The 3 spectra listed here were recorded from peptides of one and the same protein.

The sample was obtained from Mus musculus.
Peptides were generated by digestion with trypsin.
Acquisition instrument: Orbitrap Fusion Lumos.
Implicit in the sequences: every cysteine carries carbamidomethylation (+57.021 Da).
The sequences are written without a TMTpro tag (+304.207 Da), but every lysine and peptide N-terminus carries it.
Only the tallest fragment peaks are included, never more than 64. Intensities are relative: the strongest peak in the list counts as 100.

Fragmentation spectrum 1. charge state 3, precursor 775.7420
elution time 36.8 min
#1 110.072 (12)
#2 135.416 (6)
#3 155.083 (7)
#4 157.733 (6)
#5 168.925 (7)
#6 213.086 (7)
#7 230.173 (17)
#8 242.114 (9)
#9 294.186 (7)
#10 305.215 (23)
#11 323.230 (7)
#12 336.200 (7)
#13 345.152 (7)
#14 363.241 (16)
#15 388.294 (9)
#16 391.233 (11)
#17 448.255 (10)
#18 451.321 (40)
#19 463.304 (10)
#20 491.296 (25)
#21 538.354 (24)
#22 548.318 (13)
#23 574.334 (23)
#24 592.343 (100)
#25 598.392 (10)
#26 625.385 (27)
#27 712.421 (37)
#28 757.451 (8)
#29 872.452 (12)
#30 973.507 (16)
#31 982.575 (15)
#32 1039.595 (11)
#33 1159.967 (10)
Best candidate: WTPPPVGPSETCSSSK
Estimated probability: 0.99
Also possible: none in contention
Peak identities:
m/z 155.083: int GP
m/z 242.114: int GPS
m/z 305.215: whole tag
m/z 391.233: int PPPV
m/z 448.255: int PPPVG
m/z 451.321: y1
m/z 463.304: a1
m/z 491.296: b1
m/z 538.354: y2
m/z 574.334: b2-H2O
m/z 592.343: b2
m/z 625.385: y3
m/z 712.421: y4
m/z 872.452: y5
m/z 973.507: y6
m/z 982.575: b6
m/z 1039.595: b7

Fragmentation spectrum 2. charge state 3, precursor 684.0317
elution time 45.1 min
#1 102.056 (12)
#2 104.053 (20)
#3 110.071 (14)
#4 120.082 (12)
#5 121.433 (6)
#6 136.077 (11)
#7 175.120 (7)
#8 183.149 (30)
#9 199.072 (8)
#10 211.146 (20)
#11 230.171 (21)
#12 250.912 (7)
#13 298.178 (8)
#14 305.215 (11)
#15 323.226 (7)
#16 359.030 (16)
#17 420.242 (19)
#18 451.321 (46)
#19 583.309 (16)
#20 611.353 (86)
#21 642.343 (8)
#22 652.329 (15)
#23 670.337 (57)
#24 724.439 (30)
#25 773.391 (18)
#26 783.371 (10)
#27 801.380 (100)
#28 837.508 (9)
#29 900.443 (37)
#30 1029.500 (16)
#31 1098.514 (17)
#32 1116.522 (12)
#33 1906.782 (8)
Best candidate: DYSMVESPLICK
Estimated probability: 0.90
Also possible: none in contention
Peak identities:
m/z 102.056: imm(E)
m/z 104.053: imm(M)
m/z 136.077: imm(Y)
m/z 183.149: int PL-CO
m/z 211.146: int PL
m/z 298.178: int SPL
m/z 305.215: whole tag
m/z 420.242: b1
m/z 451.321: y1
m/z 583.309: b2
m/z 611.353: y2
m/z 642.343: a3
m/z 652.329: b3-H2O
m/z 670.337: b3
m/z 724.439: y3
m/z 783.371: b4-H2O
m/z 801.380: b4
m/z 837.508: y4
m/z 900.443: b5
m/z 1029.500: b6
m/z 1098.514: b7-H2O
m/z 1116.522: b7

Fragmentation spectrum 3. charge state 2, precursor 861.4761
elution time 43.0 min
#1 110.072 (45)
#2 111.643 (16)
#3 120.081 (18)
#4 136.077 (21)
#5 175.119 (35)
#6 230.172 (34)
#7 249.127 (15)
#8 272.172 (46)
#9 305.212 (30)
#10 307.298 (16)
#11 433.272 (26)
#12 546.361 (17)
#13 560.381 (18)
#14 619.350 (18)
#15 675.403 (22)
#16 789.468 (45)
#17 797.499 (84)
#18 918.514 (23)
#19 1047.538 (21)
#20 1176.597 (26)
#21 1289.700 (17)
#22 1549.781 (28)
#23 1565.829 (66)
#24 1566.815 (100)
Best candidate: QLEEEGITFVPR
Estimated probability: 0.99
Also possible: none in contention
Peak identities:
m/z 120.081: imm(F)
m/z 175.119: y1
m/z 272.172: y2
m/z 433.272: b1
m/z 546.361: b2
m/z 619.350: y5
m/z 675.403: b3
m/z 789.468: y7
m/z 918.514: y8
m/z 1047.538: y9
m/z 1176.597: y10

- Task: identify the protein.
  SEC14-like protein 1 (Sec14l1, A8Y5H7).

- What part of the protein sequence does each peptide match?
  QLEEEGITFVPR (169-180), WTPPPVGPSETCSSSK (181-196), DYSMVESPLICK (604-615).

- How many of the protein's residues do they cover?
  40 of the 715 residues, or 6%.